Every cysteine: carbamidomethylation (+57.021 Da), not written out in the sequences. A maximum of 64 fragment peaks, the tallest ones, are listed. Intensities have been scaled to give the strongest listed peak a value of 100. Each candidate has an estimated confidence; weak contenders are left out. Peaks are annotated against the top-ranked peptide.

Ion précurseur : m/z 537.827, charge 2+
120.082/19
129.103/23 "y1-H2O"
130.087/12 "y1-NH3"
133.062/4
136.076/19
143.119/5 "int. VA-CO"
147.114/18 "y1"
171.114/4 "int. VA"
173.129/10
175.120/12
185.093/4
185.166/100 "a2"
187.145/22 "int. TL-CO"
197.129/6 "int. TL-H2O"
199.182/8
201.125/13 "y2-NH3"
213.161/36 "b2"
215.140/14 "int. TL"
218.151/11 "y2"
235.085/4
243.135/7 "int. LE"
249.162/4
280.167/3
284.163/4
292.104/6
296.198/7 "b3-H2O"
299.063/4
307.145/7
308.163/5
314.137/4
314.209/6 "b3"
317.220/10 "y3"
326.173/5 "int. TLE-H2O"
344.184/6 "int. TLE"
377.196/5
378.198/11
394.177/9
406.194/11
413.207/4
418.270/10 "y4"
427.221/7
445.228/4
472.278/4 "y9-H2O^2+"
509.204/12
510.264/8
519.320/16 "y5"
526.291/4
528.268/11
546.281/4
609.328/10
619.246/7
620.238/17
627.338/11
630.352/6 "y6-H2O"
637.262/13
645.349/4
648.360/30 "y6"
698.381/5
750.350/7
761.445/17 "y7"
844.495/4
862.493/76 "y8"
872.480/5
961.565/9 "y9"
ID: IVTLETTVAK
P(correct): 0.99
Modifications: none; Theoretical neutral mass: 1073.6332 Da; Matched intensity: 62%; Cleavages seen: 9 of 9; Observed mass: 1073.639 Da; Order not shown by the fragments: none

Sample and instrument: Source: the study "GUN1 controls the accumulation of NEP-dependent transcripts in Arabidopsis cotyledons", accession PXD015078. The sample was taken from Arabidopsis thaliana. Digested with trypsin. Mass spectrometer used: Q Exactive.